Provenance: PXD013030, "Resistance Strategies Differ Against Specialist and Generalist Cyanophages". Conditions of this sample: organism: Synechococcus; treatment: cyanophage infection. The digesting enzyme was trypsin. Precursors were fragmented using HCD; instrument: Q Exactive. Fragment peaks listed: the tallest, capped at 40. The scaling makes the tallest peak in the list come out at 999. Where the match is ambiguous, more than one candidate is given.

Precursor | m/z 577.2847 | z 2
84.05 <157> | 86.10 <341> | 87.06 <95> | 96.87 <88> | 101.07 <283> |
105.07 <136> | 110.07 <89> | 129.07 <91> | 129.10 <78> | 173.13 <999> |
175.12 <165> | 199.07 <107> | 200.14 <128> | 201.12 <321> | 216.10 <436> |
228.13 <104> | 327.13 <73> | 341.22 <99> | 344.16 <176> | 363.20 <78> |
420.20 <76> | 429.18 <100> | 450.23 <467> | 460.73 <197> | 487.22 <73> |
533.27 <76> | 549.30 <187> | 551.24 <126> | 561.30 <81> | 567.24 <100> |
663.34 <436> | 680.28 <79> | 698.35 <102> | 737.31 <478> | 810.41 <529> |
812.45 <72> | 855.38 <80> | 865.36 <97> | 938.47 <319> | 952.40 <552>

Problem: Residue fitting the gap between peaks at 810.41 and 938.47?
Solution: The peaks are 128.06 apart, matching glutamine (Q) with residue mass 128.06.

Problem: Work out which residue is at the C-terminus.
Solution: Arginine (R)

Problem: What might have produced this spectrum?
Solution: TNQFNVSTSR (0.99)

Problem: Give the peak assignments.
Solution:
175.12  y1
363.20  y3
450.23  y4
549.30  y5
663.34  y6
810.41  y7
938.47  y8
216.10  b2
344.16  b3
460.73  y8-H2O++
199.07  b2-NH3
327.13  b3-NH3
84.05  imm(Q-NH3)
87.06  imm(N)
101.07  imm(Q)

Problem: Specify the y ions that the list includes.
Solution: y1, y3, y4, y5, y6, y7 and y8.

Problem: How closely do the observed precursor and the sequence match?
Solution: Computed m/z 577.2835, giving +2.2 ppm error.

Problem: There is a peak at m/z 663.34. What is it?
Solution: Peak m/z 663.34 -> y6: the last 6 residues (NVSTSR), charge 1+.

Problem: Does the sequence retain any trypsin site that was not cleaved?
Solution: Count: 0.